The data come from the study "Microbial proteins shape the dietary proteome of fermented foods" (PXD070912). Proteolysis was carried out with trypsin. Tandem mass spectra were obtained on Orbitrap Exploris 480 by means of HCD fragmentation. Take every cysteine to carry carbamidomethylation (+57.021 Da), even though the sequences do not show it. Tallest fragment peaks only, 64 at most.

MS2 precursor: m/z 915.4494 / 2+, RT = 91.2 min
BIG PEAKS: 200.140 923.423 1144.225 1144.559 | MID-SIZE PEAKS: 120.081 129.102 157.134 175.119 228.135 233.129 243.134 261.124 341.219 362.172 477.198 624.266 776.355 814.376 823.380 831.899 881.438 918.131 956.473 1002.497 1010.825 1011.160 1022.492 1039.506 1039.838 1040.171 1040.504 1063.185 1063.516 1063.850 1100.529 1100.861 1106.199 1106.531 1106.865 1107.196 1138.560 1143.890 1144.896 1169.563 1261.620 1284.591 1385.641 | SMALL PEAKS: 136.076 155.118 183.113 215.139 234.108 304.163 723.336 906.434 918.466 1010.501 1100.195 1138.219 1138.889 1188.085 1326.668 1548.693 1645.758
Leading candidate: ALPYTDFVFGNETEAR
Posterior probability: 90%
Other possibilities: none found
Theoretical neutral mass: 1828.8632 Da | Precursor error: +11.5 ppm | Share of listed intensity explained: 26% | Backbone bonds with an ion: 9 of 15 | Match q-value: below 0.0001 | Precursor neutral mass: 1828.884 Da
Fragment assignments: {"imm F": 120.08, "imm Y": 136.08, "a(2)": 157.13, "y(1)": 175.12, "PYT internal": 362.17, "PYTD internal": 477.20, "PYTDF internal": 624.27, "PYTDFV internal": 723.34, "y(7)": 776.36, "y(14)-H2O++": 814.38, "y(14)++": 823.38, "precursor-H2O++": 906.43, "y(8)": 923.42, "y(9)": 1022.49, "y(10)": 1169.56, "y(11)": 1284.59, "y(12)": 1385.64, "y(13)": 1548.69, "y(14)": 1645.76}